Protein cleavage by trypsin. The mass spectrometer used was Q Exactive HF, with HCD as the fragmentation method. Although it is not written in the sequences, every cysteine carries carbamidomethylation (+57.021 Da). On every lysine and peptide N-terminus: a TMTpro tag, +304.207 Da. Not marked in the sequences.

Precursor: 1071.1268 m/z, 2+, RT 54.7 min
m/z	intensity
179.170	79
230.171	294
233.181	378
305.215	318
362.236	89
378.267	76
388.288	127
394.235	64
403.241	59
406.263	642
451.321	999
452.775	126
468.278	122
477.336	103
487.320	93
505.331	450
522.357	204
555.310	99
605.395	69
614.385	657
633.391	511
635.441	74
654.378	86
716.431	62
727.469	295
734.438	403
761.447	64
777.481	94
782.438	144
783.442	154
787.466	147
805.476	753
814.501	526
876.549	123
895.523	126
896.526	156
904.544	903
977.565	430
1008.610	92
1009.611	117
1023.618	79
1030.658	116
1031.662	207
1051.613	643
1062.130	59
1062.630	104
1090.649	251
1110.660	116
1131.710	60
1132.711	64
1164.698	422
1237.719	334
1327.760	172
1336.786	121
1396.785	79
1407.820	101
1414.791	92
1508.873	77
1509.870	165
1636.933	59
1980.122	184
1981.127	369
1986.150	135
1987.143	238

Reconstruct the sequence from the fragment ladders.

Given a precursor m/z of 1071.1268 and a charge of 2+, the neutral mass equals 2140.239 Da.

The y ladder begins at 19.018 (water plus a proton) and is read from the C-terminus:
y1 451.321: +432.303 = K(+304.21)
y2 614.385: +163.064 = Y
y3 727.469: +113.084 = L/I
y4 814.501: +87.032 = S
y5 977.565: +163.064 = Y
y6 1090.649: +113.084 = L/I
y7 1237.719: +147.070 = F
y8 1336.786: +99.067 = V
y9 1407.820: +71.034 = A
y10 1508.873: +101.053 = T
y11 1636.933: +128.060 = Q
Whole peptide (MH+) minus the last y ion: 504.31 = possibly L/I + S, or T + V, after taking off the terminal +304.21 (order not shown)

b ladder from the N-terminus, baseline proton = 1.007:
b1 406.263: +405.256 = T with the terminal +304.21
b2 505.331: +99.068 = V
b3 633.391: +128.060 = Q
b4 734.438: +101.047 = T
b5 805.476: +71.038 = A
b6 904.544: +99.068 = V
b7 1051.613: +147.069 = F
b8 1164.698: +113.085 = L/I
b9 1327.760: +163.062 = Y
b10 1414.791: +87.031 = S
The whole peptide (MH+ - H2O) lies 708.44 above the last b ion, matching a stretch that the mass alone does not identify

Match = TVQTAVFLYSLYK, mass (calc.) = 2140.243 Da. Telling L from I takes more than these masses.

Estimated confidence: 99%
Marked peaks: 451.32 y1 +K; 614.39 y2 +Y; 727.47 y3 +L; 814.50 y4 +S; 977.57 y5 +Y; 1090.65 y6 +L; 1237.72 y7 +F; 1336.79 y8 +V; 1407.82 y9 +A; 1508.87 y10 +T; 1636.93 y11 +Q; 406.26 b1 +T; 505.33 b2 +V; 633.39 b3 +Q; 734.44 b4 +T; 805.48 b5 +A; 904.54 b6 +V; 1051.61 b7 +F; 1164.70 b8 +L; 1327.76 b9 +Y; 1414.79 b10 +S; 487.32 b2-H2O; 716.43 b4-H2O; 787.47 b5-H2O; 1396.79 b10-H2O; 1509.87 b11-H2O; 378.27 a1; 477.34 a2; 605.40 a3; 777.48 a5; 876.55 a6; 1023.62 a7; 1062.13 prec-H2O^2; 305.22 whole tag; 1062.63 prec-H2O^2 iso1
Apparently also in the isolation window: YSVQLLTPANLLAK, 2+, precursor 1070.16. Ions: 522.36 y2; 555.31 b2; 635.44 y3; 654.38 b3; 782.44 b4; 895.52 b5; 1008.61 b6; 1030.66 y7; 1131.71 y8